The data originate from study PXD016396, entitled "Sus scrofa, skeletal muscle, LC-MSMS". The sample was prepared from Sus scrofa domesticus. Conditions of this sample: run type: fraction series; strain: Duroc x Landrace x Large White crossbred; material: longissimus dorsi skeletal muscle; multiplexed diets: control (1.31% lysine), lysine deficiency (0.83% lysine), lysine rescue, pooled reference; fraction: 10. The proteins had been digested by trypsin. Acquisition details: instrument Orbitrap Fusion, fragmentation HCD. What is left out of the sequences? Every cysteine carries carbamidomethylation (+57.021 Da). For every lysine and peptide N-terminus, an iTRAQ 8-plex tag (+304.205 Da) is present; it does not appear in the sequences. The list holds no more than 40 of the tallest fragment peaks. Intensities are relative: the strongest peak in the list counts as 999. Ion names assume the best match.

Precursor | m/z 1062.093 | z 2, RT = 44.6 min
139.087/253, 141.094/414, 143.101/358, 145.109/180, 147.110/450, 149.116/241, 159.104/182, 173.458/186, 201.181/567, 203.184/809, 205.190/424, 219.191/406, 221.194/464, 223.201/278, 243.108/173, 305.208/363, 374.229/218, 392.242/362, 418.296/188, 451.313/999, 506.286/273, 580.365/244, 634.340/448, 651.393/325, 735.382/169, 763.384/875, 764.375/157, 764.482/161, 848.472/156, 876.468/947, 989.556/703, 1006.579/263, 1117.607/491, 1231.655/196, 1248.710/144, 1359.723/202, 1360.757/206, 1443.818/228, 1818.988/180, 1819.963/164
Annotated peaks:
451.313 → y1 +K
580.365 → y2 +E
651.393 → y3 +A
764.482 → y4 +L
1006.579 → y6 +NQ
392.242 → b1 +S
506.286 → b2 +N
634.340 → b3 +Q
763.384 → b4 +E
876.468 → b5 +L
989.556 → b6 +L
1117.607 → b7 +Q
1231.655 → b8 +N
1359.723 → b9 +Q
848.472 → a5
243.108 → NQ internal
Peptide candidates:
- SNQELLQNQLAEK, 0.99
Modified residues: only the fixed ones | Molecular formula: C77[13C]14H155N25[15N]2O30 | Calculated mass: 2122.1844 Da | Bond coverage: 12 of 12 | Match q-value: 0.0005 | Observed mass: 2122.171 Da | Order not fixed by the main ion series: none